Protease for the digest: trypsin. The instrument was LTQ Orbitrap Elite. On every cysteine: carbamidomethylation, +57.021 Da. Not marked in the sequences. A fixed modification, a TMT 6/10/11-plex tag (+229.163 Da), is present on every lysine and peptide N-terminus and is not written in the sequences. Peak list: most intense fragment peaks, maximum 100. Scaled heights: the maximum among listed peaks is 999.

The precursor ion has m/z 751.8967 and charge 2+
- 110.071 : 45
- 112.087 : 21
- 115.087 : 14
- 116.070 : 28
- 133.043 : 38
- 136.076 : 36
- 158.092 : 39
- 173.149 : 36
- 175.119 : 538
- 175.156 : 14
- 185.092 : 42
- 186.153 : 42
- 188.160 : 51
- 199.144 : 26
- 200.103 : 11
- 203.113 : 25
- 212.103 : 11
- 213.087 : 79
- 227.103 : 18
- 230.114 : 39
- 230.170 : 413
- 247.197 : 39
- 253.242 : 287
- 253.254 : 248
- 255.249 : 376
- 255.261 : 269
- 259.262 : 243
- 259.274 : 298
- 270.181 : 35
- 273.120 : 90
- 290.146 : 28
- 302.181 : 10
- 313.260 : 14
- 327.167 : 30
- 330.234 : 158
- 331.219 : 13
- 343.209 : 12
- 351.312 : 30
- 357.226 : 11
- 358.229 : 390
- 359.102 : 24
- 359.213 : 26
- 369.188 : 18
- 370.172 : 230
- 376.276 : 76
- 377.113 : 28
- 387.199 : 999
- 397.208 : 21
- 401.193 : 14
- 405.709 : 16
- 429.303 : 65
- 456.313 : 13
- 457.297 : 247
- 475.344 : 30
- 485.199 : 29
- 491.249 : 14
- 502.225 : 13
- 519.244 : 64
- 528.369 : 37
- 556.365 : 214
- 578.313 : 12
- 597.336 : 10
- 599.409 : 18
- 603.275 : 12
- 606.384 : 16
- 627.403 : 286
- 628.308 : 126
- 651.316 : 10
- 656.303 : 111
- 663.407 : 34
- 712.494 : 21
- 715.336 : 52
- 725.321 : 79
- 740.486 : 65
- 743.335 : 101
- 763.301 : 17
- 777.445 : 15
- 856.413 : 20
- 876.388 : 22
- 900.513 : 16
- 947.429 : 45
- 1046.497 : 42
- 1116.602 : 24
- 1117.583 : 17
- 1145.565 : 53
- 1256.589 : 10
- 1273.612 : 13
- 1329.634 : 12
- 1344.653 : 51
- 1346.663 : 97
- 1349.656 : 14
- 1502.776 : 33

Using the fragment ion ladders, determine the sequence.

From precursor m/z 751.8967 and charge 2+, the neutral mass comes to 1501.779 Da.

y ions read from the C-terminal end; the starting point is water plus a proton (19.018):
y1 175.119: +156.101 = R
y2 290.146: +115.027 = D
y3 387.199: +97.053 = P
y4 502.225: +115.026 = D
y5 603.275: +101.050 = T
y6 763.301: +160.026 = C(+57.02)
y7 876.388: +113.087 = L/I
y8 947.429: +71.041 = A
y9 1046.497: +99.068 = V
y10 1145.565: +99.068 = V
From the final y ion to the whole peptide (MH+): 357.22 = Q with the terminal +229.16

From the N-terminus, the b series, with one proton (1.007) as its origin:
b1 358.229: +357.222 = Q with the terminal +229.16
b2 457.297: +99.068 = V
b3 556.365: +99.068 = V
b4 627.403: +71.038 = A
b5 740.486: +113.083 = L/I
b6 900.513: +160.027 = C(+57.02)
b8 1116.602: +216.089 = maybe D + T, or E + S; order not shown
End of the b ladder to MH+ - H2O: 368.17 = a gap that this step does not resolve

The sequence assigned to this spectrum is QVVAICTDPDR, and its computed mass is 1501.776 Da. The mass differences alone cannot distinguish L from I.

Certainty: 99%
Annotated peaks:
112.09,imm. R-NH3
133.04,imm. C(cam)
158.09,y1-NH3
175.12,y1
185.09,internal-DP-CO
199.14,internal-VV
213.09,internal-DP
230.17,tag ion
270.18,internal-VVA
273.12,y2-NH3
290.15,y2
330.23,a1
358.23,b1
359.10,internal-CTD-H2O
369.19,y3-H2O
370.17,y3-NH3
377.11,internal-CTD
387.20,y3
429.30,a2
457.30,b2
485.20,y4-NH3
502.23,y4
528.37,a3
556.37,b3
599.41,a4
603.28,y5
627.40,b4
712.49,a5
740.49,b5
763.30,y6
876.39,y7
900.51,b6
947.43,y8
1046.50,y9
1116.60,b8
1145.57,y10
1502.78,parent
Further peaks fit a co-eluting peptide: ECHSLYTEPENGMVK (3+), giving y1 376.28, y2 475.34, b2 519.24, y3 606.38, b3 656.30, y4 663.41, b4 743.34, y5 777.45, b5 856.41